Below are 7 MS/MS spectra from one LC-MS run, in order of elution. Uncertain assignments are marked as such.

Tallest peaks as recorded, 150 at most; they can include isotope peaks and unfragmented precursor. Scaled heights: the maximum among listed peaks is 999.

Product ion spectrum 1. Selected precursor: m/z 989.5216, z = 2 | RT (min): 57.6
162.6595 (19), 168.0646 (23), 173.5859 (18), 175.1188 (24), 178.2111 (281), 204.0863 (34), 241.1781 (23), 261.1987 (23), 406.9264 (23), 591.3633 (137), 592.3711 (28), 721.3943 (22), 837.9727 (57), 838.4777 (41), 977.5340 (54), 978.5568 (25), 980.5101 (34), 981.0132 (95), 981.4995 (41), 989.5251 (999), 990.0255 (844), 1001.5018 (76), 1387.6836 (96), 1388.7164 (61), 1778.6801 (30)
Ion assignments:
  175.1188 y1+
  591.3633 y5+
  977.5340 y9+
  837.9727 y15++
  1001.5018 b9+
  1387.6836 b13+
  980.5101 precursor-H2O++
  981.0132 precursor-NH3++
  989.5251 precursor++
  592.3711 y5+ M+1
  838.4777 y15++ M+1
  990.0255 precursor++ M+1
Proposed peptide: SSEKRQAVDTAVDGVFIR (toss-up)

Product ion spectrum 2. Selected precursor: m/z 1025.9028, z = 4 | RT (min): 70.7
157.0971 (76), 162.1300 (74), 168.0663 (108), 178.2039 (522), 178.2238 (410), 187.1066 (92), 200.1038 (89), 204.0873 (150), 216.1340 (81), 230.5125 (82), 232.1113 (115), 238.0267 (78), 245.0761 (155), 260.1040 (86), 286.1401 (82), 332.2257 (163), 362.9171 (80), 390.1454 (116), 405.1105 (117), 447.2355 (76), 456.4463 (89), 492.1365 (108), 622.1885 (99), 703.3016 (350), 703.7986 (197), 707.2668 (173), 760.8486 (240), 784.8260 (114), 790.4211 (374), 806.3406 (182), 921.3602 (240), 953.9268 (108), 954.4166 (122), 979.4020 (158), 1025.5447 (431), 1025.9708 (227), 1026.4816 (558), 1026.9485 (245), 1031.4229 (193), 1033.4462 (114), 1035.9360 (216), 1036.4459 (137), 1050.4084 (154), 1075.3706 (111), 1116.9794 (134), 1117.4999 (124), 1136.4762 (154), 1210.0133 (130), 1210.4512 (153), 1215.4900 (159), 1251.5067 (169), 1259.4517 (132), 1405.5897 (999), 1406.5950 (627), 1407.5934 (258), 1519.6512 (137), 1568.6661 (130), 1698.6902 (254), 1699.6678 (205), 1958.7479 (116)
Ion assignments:
  332.2257 y3+
  1031.4229 y8+
  1251.5067 y10+
  1405.5897 y12+
  703.3016 y12++
  1568.6661 y13+
  784.8260 y13++
  216.1340 b2+
  707.2668 b6+
  806.3406 b7+
  921.3602 b8+
  1050.4084 b9+
  1210.4512 b10+
  286.1401 b3-NH3+
  405.1105 C[Carbamidomethyl]ED internal
  492.1365 SC[Carbamidomethyl]ED internal
  703.7986 y12++ M+1
  1406.5950 y12+ M+1
  1407.5934 y12+ M+2
Proposed peptide: SKSC[Carbamidomethyl]EDVDEC[Carbamidomethyl]SENM[Oxidation]C[Carbamidomethyl]AQLC[Carbamidomethyl]VNYPGGYTC[Carbamidomethyl]YC[Carbamidomethyl]DGKK (very likely)

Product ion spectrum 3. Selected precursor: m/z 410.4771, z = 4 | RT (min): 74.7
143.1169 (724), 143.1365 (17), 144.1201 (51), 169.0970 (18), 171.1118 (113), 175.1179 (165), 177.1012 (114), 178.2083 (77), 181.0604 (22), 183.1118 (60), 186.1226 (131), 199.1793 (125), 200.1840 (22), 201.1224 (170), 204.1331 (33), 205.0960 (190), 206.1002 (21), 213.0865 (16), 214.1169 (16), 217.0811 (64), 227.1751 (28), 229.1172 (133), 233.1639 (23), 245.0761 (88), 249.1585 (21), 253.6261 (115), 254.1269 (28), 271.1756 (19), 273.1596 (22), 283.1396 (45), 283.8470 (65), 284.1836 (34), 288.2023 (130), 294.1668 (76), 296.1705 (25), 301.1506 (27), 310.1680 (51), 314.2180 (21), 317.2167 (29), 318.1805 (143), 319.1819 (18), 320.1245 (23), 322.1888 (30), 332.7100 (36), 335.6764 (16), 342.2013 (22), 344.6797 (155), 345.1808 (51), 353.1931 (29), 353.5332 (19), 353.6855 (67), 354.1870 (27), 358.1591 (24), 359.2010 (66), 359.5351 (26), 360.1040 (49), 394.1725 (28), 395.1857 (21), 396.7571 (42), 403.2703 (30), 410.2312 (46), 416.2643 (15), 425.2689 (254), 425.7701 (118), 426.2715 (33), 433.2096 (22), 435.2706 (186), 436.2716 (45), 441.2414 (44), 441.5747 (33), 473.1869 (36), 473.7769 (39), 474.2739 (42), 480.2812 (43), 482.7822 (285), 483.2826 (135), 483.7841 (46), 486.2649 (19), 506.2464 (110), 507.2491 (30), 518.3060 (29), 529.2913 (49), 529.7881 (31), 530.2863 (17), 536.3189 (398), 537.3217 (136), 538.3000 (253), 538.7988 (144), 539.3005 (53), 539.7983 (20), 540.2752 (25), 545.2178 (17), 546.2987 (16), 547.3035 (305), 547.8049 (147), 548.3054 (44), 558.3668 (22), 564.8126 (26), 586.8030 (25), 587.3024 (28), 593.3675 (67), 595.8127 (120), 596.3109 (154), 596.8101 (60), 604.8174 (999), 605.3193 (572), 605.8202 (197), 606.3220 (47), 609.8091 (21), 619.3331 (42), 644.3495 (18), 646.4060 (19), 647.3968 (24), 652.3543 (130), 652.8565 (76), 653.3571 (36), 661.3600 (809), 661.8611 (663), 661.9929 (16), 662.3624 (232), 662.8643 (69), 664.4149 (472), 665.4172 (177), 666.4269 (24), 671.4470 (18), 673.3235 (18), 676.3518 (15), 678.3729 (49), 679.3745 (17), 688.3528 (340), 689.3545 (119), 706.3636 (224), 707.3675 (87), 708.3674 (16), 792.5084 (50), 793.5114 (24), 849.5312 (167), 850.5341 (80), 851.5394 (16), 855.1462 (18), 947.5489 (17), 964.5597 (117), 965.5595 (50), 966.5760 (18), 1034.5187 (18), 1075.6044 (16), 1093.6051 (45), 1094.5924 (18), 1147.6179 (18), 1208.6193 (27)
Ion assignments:
  175.1179 y1+
  288.2023 y2+
  435.2706 y3+
  536.3189 y4+
  664.4149 y5+
  332.7100 y5++
  792.5084 y6+
  396.7571 y6++
  849.5312 y7+
  425.2689 y7++
  283.8470 y7+++
  964.5597 y8+
  482.7822 y8++
  322.1888 y8+++
  1093.6051 y9+
  547.3035 y9++
  1208.6193 y10+
  604.8174 y10++
  661.3600 y11++
  441.2414 y11+++
  205.0960 b2+
  318.1805 b3+
  676.3518 b12++
  271.1756 y2-NH3+
  518.3060 y4-H2O+
  646.4060 y5-H2O+
  416.2643 y7-H2O++
  473.7769 y8-H2O++
  474.2739 y8-NH3++
  538.3000 y9-H2O++
  595.8127 y10-H2O++
  652.3543 y11-H2O++
  177.1012 a2+
  143.1169 GL-CO internal
  171.1118 GL internal
  186.1226 GK internal
  199.1793 LL-CO internal
  217.0811 DE-CO internal
  227.1751 LL internal
  245.0761 DE internal
  301.1506 DGK internal
  314.2180 GKK internal
  358.1591 LDE internal
  360.1040 DED internal
  473.1869 LDED internal
  144.1201 GL-CO internal M+1
  200.1840 LL-CO internal M+1
  206.1002 b2+ M+1
  284.1836 y7+++ M+1
  319.1819 b3+ M+1
  425.7701 y7++ M+1
  426.2715 y7++ M+2
  436.2716 y3+ M+1
  441.5747 y11+++ M+1
  483.2826 y8++ M+1
  483.7841 y8++ M+2
  537.3217 y4+ M+1
  538.7988 y9-H2O++ M+1
  539.3005 y9-H2O++ M+2
  539.7983 y9-H2O++ M+3
  547.8049 y9++ M+1
  548.3054 y9++ M+2
  596.3109 y10-H2O++ M+1
  596.8101 y10-H2O++ M+2
  605.3193 y10++ M+1
  605.8202 y10++ M+2
  606.3220 y10++ M+3
  652.8565 y11-H2O++ M+1
  653.3571 y11-H2O++ M+2
  661.8611 y11++ M+1
  662.3624 y11++ M+2
  662.8643 y11++ M+3
  665.4172 y5+ M+1
  666.4269 y5+ M+2
  793.5114 y6+ M+1
  850.5341 y7+ M+1
  851.5394 y7+ M+2
  965.5595 y8+ M+1
Proposed peptide: FGLLDEDGKKTFLR (near certain)
Another precursor seems to contribute: DLLYIGK, 2+, precursor 411.24. Ions: y2+ 204.1331, b2+ 229.1172, y3+ 317.2167, b3+ 342.2013, y4+ 480.2812, y5+ 593.3675

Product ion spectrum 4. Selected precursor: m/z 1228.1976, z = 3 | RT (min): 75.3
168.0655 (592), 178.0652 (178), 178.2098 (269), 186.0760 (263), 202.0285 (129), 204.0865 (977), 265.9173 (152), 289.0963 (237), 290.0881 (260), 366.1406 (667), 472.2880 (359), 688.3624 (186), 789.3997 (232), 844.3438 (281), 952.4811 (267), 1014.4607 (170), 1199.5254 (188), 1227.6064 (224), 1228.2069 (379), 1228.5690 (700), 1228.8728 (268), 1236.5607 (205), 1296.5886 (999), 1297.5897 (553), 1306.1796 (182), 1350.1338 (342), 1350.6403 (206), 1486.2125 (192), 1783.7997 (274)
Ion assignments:
  844.3438 y6+
  1014.4607 y8+
  1199.5254 y10+
  1296.5886 y11+
  1783.7997 y15+
  1350.1338 y22++
  289.0963 b2+
  1228.2069 precursor+++
  1297.5897 y11+ M+1
  1350.6403 y22++ M+1
Proposed peptide: C[Carbamidomethyl]QSWSSM[Oxidation]TPHWHEKTPENFPNAGLTMNYC[Carbamidomethyl]R (toss-up)

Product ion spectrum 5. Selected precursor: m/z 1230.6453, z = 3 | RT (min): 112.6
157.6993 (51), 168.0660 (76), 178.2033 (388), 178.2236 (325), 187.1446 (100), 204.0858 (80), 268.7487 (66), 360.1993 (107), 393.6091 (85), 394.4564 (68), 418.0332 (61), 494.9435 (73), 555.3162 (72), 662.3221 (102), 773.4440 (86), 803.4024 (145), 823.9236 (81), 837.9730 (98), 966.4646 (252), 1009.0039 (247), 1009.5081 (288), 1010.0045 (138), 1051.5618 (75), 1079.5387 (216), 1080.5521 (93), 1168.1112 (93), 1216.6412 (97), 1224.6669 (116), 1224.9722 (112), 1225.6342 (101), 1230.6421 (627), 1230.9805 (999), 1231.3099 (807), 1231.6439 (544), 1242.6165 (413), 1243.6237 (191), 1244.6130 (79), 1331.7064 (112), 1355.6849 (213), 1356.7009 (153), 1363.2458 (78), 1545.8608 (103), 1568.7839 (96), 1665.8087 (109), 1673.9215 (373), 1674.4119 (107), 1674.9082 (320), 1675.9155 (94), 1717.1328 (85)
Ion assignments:
  360.1993 y3+
  803.4024 y7+
  966.4646 y8+
  1079.5387 y9+
  1242.6165 y10+
  1355.6849 y11+
  823.9236 y13++
  1009.0039 y17++
  555.3162 b5+
  1545.8608 b14+
  773.4440 b14++
  1673.9215 b15+
  1168.1112 b21++
  1224.6669 b22++
  1665.8087 y29-NH3++
  187.1446 a2+
  1224.9722 precursor-NH3+++
  1230.6421 precursor+++
  1009.5081 y17++ M+1
  1010.0045 y17++ M+2
  1230.9805 precursor+++ M+1
  1231.3099 precursor+++ M+2
  1231.6439 precursor+++ M+3
  1243.6237 y10+ M+1
Proposed peptide: TIKPDVRSYTITGLQPGTDYKIYLYTLNDNAR (very likely)

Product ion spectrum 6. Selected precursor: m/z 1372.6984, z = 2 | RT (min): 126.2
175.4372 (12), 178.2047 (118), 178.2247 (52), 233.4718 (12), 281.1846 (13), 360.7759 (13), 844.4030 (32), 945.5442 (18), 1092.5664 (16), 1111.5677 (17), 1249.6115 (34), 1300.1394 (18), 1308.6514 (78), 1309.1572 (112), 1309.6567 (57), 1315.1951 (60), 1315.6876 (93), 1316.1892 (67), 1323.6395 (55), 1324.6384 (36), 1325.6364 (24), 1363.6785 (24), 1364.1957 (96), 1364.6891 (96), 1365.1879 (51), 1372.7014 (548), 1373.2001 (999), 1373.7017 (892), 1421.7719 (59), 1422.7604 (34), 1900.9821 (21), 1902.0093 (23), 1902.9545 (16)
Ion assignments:
  945.5442 y8+
  1421.7719 y12+
  1315.1951 y23++
  844.4030 b7+
  1111.5677 b10+
  1323.6395 b12+
  1364.1957 precursor-NH3++
  1372.7014 precursor++
  1315.6876 y23++ M+1
  1316.1892 y23++ M+2
  1324.6384 b12+ M+1
  1325.6364 b12+ M+2
  1364.6891 precursor-NH3++ M+1
  1365.1879 precursor-NH3++ M+2
  1373.2001 precursor++ M+1
  1373.7017 precursor++ M+2
Proposed peptide: DAVLRC[Carbamidomethyl]EGPIPDVTFELLREGETK (toss-up)

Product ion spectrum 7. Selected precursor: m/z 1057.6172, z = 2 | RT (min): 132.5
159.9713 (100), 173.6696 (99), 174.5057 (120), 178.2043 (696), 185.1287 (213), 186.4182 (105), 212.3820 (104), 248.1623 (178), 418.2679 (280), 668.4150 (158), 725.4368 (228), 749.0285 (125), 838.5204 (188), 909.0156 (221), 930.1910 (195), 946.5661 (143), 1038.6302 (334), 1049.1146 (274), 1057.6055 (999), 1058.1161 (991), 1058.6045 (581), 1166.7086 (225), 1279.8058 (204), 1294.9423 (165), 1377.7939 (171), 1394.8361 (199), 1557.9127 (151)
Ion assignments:
  248.1623 y2+
  418.2679 y4+
  668.4150 y6+
  725.4368 y7+
  838.5204 y8+
  1038.6302 y10+
  1166.7086 y11+
  1279.8058 y12+
  1394.8361 y13+
  1557.9127 y14+
  909.0156 y17++
  185.1287 b2+
  1377.7939 y13-NH3+
  1049.1146 precursor-NH3++
Proposed peptide: LAITGTYDLKTVLGHLGITK (near certain)

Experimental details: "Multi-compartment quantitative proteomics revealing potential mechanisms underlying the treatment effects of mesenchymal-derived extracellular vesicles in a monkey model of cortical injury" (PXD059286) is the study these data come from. Organism of origin: Macaca mulatta. The sample: material: depleted plasma; health: cortical injury of primary motor cortex; time: 14 days after injury (before second infusion). Proteolysis was carried out with trypsin. Instrument: Orbitrap Fusion Lumos (fragmentation by HCD).